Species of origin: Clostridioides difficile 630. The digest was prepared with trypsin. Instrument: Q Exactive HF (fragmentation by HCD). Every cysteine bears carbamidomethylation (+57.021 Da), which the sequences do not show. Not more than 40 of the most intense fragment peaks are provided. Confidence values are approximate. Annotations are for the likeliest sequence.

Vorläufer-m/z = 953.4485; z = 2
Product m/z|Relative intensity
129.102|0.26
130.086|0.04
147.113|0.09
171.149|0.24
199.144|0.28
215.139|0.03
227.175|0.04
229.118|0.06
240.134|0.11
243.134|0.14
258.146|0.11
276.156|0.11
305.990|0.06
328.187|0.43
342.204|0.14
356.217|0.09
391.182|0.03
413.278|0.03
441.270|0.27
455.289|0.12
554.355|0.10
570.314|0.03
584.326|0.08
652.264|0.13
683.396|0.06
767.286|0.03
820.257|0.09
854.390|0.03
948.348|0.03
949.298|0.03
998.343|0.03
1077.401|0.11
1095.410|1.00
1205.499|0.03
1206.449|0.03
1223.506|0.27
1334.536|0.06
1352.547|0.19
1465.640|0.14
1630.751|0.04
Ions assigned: y(1)-H2O+ = 129.102; y(1)-NH3+ = 130.086; y(1)+ = 147.113; a(2)+ = 171.149; b(2)+ = 199.144; int EL-CO = 215.139; int LL = 227.175; int VE = 229.118; int EL = 243.134; y(2)-H2O+ = 258.146; y(2)+ = 276.156; b(3)+ = 328.187; int VEL = 342.204; int ELL = 356.217; y(3)+ = 391.182; a(4)+ = 413.278; b(4)+ = 441.270; int VELL = 455.289; b(5)+ = 554.355; b(10)++ = 570.314; y(5)+ = 652.264; b(6)+ = 683.396; y(6)+ = 767.286; y(14)++ = 854.390; y(8)+ = 998.343; y(9)-H2O+ = 1077.401; y(9)+ = 1095.410; y(10)-H2O+ = 1205.499; y(10)+ = 1223.506; y(11)-H2O+ = 1334.536; y(11)+ = 1352.547; y(12)+ = 1465.640; b(14)+ = 1630.751
Putative peptide: VVELLEKPACDCTDEK [99%]
Formula: C79H132N20O30S2; Theoretical neutral mass: 1904.8860 Da; Error: -1.8 ppm; Intensity explained: 91%; Backbone bonds with an ion: 12 of 15; Protein match: Pyruvate:ferredoxin oxidoreductase (pfo, Q183B6); Taxon: Clostridioides difficile